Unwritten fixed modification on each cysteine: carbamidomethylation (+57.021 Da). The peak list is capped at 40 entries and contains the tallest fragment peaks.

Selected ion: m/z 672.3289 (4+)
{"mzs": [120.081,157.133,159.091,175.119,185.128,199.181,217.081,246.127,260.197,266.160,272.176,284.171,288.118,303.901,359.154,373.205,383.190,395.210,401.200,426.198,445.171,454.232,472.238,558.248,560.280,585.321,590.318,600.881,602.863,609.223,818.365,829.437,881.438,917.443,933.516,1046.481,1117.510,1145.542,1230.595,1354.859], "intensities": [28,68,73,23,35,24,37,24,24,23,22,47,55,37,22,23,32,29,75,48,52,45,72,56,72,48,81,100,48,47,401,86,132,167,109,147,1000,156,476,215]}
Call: ALTDAIQWLDSNQLAEVEEFEHK - 0.99
PTMs: none | Elemental formula: C119H180N30O41 | Calculated monoisotopic mass: 2685.2922 Da | Error: -2.1 ppm | Explained intensity: 65% | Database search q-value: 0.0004 | Stretches of unproven order: A1-L2, T3-D4, Q7-Q13, E16-V17, F20-E21, H22-K23
Peak identities: 1117.51 is y9, 1230.60 is y10, 818.37 is y6, 1046.48 is y8, 401.20 is b4, 159.09 is imm W, 472.24 is b5, 560.28 is y4, 157.13 is a2, 288.12 is int(TDA), 585.32 is b6, 284.17 is y2, 454.23 is b5-H2O, 217.08 is int(TD), 185.13 is b2, 383.19 is b4-H2O, 120.08 is imm F, 266.16 is y2-H2O, 373.21 is a4

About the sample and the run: Sample: Polytomella sp. SAG 198.80. The proteins underwent trypsin digestion. Tandem mass spectra were obtained on Q Exactive HF.